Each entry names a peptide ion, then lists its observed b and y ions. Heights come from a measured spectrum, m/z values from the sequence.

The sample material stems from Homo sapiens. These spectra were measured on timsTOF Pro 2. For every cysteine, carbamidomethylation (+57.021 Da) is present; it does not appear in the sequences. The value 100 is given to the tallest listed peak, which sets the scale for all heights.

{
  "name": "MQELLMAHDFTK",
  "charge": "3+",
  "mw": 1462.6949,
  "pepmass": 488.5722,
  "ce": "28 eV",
  "masses": [248.1605,260.1064,324.1610,359.6796,389.1489,395.2289,425.1998,510.2558,538.2839,615.3171,647.3148,718.3519,849.3923,962.4764,1075.5604],
  "heights": [37,46,54,54,35,19,50,82,40,9,62,100,54,38,22],
  "ann": ["y2","b2","y5^2","y6^2","b3","y3","y7^2","y4","y9^2","b5","y5","y6","y7","y8","y9"]
}

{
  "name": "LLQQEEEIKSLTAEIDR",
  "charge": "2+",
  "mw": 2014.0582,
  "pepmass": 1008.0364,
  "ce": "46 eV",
  "masses": [290.1459,355.2340,403.2299,483.2926,532.2725,603.3097,612.3351,704.3574,741.3777,817.4414,870.4203,904.4734,983.5044,1032.5684,1145.6525,1198.6313,1274.6951,1311.7155,1403.7377,1532.7803],
  "heights": [100,55,85,39,12,50,40,36,57,91,24,27,67,14,11,25,11,23,12,24],
  "ann": ["y2","b3","y3","b4","y4","y5","b5","y6","b6","y7","b7","y8","b8","y9","y10","b10","y11","b11","y12","y13"]
}

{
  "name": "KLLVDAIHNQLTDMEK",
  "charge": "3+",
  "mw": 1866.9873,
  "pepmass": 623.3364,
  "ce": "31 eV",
  "masses": [407.1959,445.7766,522.2228,558.2611,566.8273,614.8032,623.2705,640.4028,650.3217,731.4066,753.4869,757.3694,813.9114,861.4482,870.4535,890.5458,978.4561,1115.5150],
  "heights": [49,79,13,42,29,33,59,62,74,66,12,92,100,73,15,55,65,49],
  "ann": ["y3","b8^2","y4","y9^2","b10^2","y10^2","y5","b6","y11^2","b13^2","b7","y13^2","y14^2","b15^2","y15^2","b8","y8","y9"]
}

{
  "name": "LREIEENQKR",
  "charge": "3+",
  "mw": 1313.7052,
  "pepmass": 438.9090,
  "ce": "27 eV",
  "masses": [270.1924,303.2139,337.6826,399.2350,431.2725,458.7460,512.3191,545.3154,601.3178,641.3617,674.3580,770.4043,803.4006,884.4472],
  "heights": [29,77,43,56,76,32,95,97,84,100,43,45,44,23],
  "ann": ["b2","y2","y5^2","b3","y3","y7^2","b4","y4","y9^2","b5","y5","b6","y6","b7"]
}

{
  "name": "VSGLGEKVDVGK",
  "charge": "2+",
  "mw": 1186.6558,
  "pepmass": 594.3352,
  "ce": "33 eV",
  "masses": [414.2347,418.2296,517.2980,645.3930,831.4570,1001.5626,1088.5946],
  "heights": [86,38,100,34,76,41,97],
  "ann": ["b5","y4","y5","y6","y8","y10","y11"]
}

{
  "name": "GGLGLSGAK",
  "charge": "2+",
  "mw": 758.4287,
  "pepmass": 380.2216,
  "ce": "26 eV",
  "masses": [275.1714,362.2034,475.2875,485.2718,532.3090,645.3930],
  "heights": [31,49,26,38,100,12],
  "ann": ["y3","y4","y5","b6","y6","y7"]
}